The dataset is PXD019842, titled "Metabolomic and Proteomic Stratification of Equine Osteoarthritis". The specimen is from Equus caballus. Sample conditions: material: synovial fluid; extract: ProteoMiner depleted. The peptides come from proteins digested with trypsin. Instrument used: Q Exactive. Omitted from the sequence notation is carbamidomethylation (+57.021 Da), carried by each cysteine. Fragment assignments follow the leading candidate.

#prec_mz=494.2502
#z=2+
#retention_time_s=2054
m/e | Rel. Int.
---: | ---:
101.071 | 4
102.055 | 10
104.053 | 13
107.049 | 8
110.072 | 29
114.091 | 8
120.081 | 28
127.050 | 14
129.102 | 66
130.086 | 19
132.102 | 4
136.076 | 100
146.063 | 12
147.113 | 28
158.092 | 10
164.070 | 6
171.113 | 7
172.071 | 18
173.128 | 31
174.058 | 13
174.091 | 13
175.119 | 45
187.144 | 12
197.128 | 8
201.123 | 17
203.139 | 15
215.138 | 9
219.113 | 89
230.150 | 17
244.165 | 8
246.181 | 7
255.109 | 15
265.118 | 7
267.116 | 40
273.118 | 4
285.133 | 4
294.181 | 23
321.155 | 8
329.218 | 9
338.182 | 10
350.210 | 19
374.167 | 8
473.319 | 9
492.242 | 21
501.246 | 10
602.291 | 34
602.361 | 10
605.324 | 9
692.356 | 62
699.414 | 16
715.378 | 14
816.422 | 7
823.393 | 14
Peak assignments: 175.119 is y1 +R, 338.182 is y2 +Y, 501.246 is y3 +Y, 602.291 is y4 +T, 715.378 is y5 +L, 816.422 is y6 +T, 172.071 is b2 +GN, 273.118 is b3 +T, 158.092 is y1-NH3, 321.155 is y2-NH3, 255.109 is b3-H2O, 136.076 is imm(Y)
Candidate sequences:
- GNTLTYYR | 99%
Mods: none
Elemental formula: C44H66N12O14
Calculated monoisotopic mass: 986.4821 Da
Precursor mass error: +3.7 ppm
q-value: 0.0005
Species: Equus caballus
Specificity: one end was not made by the enzyme